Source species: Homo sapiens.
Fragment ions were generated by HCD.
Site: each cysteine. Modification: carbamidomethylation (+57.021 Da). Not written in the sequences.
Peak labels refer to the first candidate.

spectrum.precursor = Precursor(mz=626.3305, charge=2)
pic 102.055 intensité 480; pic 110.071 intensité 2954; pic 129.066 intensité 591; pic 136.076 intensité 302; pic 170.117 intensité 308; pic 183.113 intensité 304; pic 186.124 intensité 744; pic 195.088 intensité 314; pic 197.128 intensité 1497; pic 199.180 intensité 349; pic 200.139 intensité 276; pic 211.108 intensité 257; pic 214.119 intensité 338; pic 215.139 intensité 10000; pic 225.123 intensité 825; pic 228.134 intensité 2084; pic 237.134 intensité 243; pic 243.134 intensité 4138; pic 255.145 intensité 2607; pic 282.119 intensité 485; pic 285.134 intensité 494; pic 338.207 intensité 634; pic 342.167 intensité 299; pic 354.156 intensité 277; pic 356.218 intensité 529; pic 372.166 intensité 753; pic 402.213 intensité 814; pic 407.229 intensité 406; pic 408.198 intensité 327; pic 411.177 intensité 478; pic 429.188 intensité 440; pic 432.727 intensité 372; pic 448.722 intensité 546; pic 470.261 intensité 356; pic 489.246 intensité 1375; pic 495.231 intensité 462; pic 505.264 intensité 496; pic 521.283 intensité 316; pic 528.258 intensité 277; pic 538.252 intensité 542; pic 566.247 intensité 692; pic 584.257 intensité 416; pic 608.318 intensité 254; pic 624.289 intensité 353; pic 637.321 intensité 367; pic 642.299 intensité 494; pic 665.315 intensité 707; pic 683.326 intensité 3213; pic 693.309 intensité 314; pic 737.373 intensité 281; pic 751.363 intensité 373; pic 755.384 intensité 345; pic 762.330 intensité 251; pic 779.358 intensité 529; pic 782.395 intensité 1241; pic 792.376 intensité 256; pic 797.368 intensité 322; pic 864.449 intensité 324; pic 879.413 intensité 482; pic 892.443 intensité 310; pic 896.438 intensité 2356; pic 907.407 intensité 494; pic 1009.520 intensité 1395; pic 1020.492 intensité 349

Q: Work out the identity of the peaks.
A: 255.145 is y2; 402.213 is y3; 489.246 is y4; 683.326 is y6; 342.167 is y6++; 782.395 is y7; 896.438 is y8; 448.722 is y8++; 1009.520 is y9; 505.264 is y9++; 243.134 is b2; 356.218 is b3; 470.261 is b4; 237.134 is y2-H2O; 665.315 is y6-H2O; 879.413 is y8-NH3; 225.123 is b2-H2O; 338.207 is b3-H2O; 102.055 is a1; 215.139 is a2; 186.124 is internal NV-CO; 195.088 is internal GH; 200.139 is internal IN-CO; 214.119 is internal NV; 228.134 is internal IN; 282.119 is internal GHS; 285.134 is internal FH; 354.156 is internal HSF-H2O; 372.166 is internal HSF; 408.198 is internal NVGH; 429.188 is internal GHSF; 110.071 is Imm-H

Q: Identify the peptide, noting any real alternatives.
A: EIINVGHSFHV
Assignment confidence: 99%